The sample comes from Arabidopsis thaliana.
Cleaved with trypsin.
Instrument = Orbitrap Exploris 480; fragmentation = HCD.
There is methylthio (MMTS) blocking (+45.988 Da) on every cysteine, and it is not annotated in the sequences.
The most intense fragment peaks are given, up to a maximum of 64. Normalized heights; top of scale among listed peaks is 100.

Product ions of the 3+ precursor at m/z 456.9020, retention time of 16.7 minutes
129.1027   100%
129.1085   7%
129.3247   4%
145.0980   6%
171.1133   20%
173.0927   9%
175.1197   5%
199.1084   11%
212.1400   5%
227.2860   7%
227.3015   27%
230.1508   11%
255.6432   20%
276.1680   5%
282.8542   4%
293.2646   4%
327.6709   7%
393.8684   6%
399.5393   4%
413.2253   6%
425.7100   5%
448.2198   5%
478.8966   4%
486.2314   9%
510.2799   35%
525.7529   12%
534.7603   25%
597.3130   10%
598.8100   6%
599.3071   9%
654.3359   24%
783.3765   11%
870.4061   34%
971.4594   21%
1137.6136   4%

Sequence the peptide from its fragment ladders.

The precursor has m/z 456.9020 and charge 3+, which gives a neutral mass of 1367.684 Da.

Series: y; read from: C-terminus; start: water plus a proton (19.018):
y1 175.1197: +156.1019 = R
y2 276.1680: +101.0483 = T
y3 413.2253: +137.0573 = H
y4 510.2799: +97.0546 = P
y5 597.3130: +87.0331 = S
y6 654.3359: +57.0229 = G
y7 783.3765: +129.0406 = E
y8 870.4061: +87.0296 = S
y9 971.4594: +101.0533 = T
Last y ion to MH+: 397.23 = a gap of unknown composition

These singly charged ions give only part of the sequence: [397.23]TSEGSPHTR.

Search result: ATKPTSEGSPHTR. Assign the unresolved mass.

Gap 397.23 -> ATKP (397.233)
Peptide mass: 1367.679 Da (calculated).

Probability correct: 99%
Interpreted peaks: 145.0980 (a2) | 171.1133 (internal PT-CO) | 173.0927 (b2) | 175.1197 (y1) | 199.1084 (internal PT) | 212.1400 (internal TK-H2O) | 230.1508 (internal TK) | 255.6432 (y4++) | 276.1680 (y2) | 327.6709 (y6++) | 399.5393 (y11+++) | 413.2253 (y3) | 486.2314 (y9++) | 510.2799 (y4) | 525.7529 (y10-H2O++) | 534.7603 (y10++) | 597.3130 (y5) | 598.8100 (y11++) | 654.3359 (y6) | 783.3765 (y7) | 870.4061 (y8) | 971.4594 (y9)